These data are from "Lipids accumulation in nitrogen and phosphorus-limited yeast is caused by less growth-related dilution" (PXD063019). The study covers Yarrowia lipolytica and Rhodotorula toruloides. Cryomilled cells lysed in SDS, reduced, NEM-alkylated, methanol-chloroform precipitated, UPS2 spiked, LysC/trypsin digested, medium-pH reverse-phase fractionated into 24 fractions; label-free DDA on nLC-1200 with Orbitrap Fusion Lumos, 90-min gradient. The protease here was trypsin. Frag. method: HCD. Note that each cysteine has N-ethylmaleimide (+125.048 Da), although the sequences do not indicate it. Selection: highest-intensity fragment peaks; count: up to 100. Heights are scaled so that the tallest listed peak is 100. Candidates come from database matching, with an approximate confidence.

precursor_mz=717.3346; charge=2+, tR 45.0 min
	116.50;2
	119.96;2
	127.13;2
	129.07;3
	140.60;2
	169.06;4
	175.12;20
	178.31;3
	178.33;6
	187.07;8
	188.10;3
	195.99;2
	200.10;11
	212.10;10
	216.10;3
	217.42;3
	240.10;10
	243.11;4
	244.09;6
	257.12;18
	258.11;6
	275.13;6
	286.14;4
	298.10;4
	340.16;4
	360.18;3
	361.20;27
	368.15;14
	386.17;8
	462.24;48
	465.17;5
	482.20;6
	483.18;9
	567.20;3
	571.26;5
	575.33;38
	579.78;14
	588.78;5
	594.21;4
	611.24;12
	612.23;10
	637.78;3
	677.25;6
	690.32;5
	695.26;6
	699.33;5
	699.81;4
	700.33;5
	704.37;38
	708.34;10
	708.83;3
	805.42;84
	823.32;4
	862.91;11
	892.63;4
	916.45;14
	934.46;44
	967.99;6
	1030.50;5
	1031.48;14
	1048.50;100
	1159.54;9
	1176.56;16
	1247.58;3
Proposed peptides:
1. EGAQNETELTWR (prob. 99%)
Formula: C60H92N18O23
Monoisotopic mass: 1432.6583 Da
Precursor mass error: -2.5 ppm
Matched intensity: 81%
Order not shown by the fragments: E1-G2
Annotation: 175.12 -> y1, 361.20 -> y2, 462.24 -> y3, 575.33 -> y4, 704.37 -> y5, 805.42 -> y6, 934.46 -> y7, 1048.50 -> y8, 1176.56 -> y9, 588.78 -> y9++, 187.07 -> b2, 258.11 -> b3, 386.17 -> b4, 916.45 -> y7-H2O, 1030.50 -> y8-H2O, 1031.48 -> y8-NH3, 1159.54 -> y9-NH3, 579.78 -> y9-H2O++, 169.06 -> b2-H2O, 240.10 -> b3-H2O, 368.15 -> b4-H2O, 482.20 -> b5-H2O, 483.18 -> b5-NH3, 611.24 -> b6-H2O, 612.23 -> b6-NH3, 708.83 -> p-NH3++, 129.07 -> int(GA), 200.10 -> int(AQ), 216.10 -> int(NE-CO), 243.11 -> int(QN), 244.09 -> int(NE), 257.12 -> int(GAQ)